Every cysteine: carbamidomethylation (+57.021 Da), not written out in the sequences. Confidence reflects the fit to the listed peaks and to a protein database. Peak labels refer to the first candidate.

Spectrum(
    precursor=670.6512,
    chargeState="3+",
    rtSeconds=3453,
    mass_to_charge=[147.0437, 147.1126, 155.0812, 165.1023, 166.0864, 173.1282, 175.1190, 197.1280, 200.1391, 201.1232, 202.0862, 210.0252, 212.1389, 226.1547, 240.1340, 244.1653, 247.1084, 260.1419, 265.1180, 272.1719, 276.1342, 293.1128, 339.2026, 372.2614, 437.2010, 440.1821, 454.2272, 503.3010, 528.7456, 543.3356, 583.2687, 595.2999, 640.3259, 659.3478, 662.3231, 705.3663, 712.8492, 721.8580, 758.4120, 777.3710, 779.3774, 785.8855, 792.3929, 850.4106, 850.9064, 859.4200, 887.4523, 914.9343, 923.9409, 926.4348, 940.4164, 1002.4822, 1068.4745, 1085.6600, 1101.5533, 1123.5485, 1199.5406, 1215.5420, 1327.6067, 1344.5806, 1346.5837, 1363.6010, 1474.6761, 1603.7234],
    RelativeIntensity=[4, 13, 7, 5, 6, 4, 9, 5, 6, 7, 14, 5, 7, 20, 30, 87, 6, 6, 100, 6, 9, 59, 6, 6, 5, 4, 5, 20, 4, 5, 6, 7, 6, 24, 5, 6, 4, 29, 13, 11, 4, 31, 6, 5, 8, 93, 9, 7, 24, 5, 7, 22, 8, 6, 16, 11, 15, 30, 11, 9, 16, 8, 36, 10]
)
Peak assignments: 147.1126 -> y1+ +K | 244.1653 -> y2+ +P | 372.2614 -> y3+ +K | 503.3010 -> y4+ +M | 705.3663 -> y6+ +SD | 792.3929 -> y7+ +S | 1123.5485 -> y10+ +PSF | 640.3259 -> y11++ +R | 721.8580 -> y12++ +Y | 785.8855 -> y13++ +Q | 859.4200 -> y14++ +F | 923.9409 -> y15++ +E | 293.1128 -> b2+ +YE | 440.1821 -> b3+ +F | 226.1547 -> y2-H2O+ | 712.8492 -> y12-H2O++ | 777.3710 -> y13-NH3++ | 850.4106 -> y14-H2O++ | 850.9064 -> y14-NH3++ | 914.9343 -> y15-H2O++ | 265.1180 -> a2+ | 260.1419 -> internal-MK | 276.1342 -> internal-FQ | 595.2999 -> internal-FQYR
Sequence: YEFQYRPSFSSDMKPK (prob. 99%)
Calculated monoisotopic mass: 2008.9353 Da; Matched intensity: 58%; Protein: Liver carboxylesterase 1 (CES1, P23141); Position in protein: 447-462; Taxon: Homo sapiens; Neutral mass: 2008.932 Da; Residues whose order the peaks leave open: P7-F9, S11-D12

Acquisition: Species sampled: Homo sapiens. The sample: material: lung tissue; clinical group: lung adenocarcinoma tumor; method: nanoLC-MS/MS, Q Exactive Plus, data-dependent, label-free. Fragmentation was carried out by HCD.